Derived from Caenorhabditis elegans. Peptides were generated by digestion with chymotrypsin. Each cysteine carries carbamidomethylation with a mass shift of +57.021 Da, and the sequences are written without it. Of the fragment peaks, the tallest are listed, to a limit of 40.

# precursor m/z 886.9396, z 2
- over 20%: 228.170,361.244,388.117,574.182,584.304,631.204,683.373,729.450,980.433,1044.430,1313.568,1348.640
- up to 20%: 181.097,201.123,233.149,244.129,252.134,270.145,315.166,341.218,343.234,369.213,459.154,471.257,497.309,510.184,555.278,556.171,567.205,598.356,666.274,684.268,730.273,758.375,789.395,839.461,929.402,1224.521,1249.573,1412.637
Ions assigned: 233.149 (y2 +TL) | 361.244 (y3 +K) | 729.450 (y7) | 388.117 (b3 +(-17.03)-QEM(+15.99)) | 459.154 (b4 +A) | 574.182 (b5 +D) | 631.204 (b6 +G) | 730.273 (b7 +V) | 929.402 (b9 +KA) | 1044.430 (b10 +D) | 1313.568 (b13 +PTA) | 1412.637 (b14 +V) | 343.234 (y3-18) | 510.184 (b5-64) | 556.171 (b5-18) | 567.205 (b6-64) | 666.274 (b7-64) | 980.433 (b10-64) | 1224.521 (b12-18) | 1249.573 (b13-64) | 1348.640 (b14-64) | 228.170 (int(VK)) | 252.134 (int(PTA-18)) | 270.145 (int(PTA)) | 315.166 (int(KAD)) | 369.213 (int(PTAV)) | 497.309 (int(PTAVK)) | 598.356 (int(PTAVKT))
Potential peptides: {"(-17.03)-QEM(+15.99)ADGVKADPTAVKTL": "confident, 99%"}
PTMs: cyclisation to pyroglutamate on the N-terminus and oxidation on M3; Theoretical neutral mass: 1771.8662 Da; Explained intensity: 80%; Backbone bonds with an ion: 10 of 16; Measured neutral mass: 1771.865 Da; Order not fixed by the main ion series: Q1-M3, K8-A9, P11-A13, T16-L17